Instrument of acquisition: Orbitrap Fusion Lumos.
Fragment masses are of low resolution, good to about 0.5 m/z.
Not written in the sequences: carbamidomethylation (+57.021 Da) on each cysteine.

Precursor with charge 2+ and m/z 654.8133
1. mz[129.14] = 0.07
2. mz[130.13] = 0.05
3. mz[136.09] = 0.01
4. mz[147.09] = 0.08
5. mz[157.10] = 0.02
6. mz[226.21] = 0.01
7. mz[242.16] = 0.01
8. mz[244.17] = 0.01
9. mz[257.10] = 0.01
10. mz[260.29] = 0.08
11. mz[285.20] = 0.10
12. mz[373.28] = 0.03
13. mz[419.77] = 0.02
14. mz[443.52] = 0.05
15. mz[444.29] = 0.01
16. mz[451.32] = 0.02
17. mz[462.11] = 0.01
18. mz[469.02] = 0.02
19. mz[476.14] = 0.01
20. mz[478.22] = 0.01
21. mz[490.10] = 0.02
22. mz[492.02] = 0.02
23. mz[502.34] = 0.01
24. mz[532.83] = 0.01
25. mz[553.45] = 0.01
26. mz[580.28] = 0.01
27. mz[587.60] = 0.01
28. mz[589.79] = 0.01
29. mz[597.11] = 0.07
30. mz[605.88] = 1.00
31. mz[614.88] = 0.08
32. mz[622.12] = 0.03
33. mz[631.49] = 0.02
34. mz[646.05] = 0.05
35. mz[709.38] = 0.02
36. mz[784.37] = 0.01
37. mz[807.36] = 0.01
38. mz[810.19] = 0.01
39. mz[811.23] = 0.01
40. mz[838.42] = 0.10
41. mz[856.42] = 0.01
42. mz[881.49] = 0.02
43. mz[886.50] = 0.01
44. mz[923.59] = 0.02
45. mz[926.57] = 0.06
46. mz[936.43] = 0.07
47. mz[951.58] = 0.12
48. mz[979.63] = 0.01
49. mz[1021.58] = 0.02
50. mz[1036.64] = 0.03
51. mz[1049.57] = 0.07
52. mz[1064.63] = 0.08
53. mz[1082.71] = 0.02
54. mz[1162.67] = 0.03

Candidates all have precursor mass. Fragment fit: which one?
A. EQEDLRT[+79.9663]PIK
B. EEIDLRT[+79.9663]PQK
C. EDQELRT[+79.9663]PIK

C

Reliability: confident, 99%
Fragment assignments: [(129.14, "y1-H2O+"), (147.09, "y1+"), (260.29, "y2+"), (373.28, "b3+"), (419.77, "y7-H3PO4++"), (605.88, "prec-H3PO4++"), (646.05, "prec-H2O++"), (709.38, "y6-H3PO4+"), (838.42, "y7-H3PO4+"), (936.43, "y7+"), (951.58, "b8-H3PO4+"), (1049.57, "b8+")]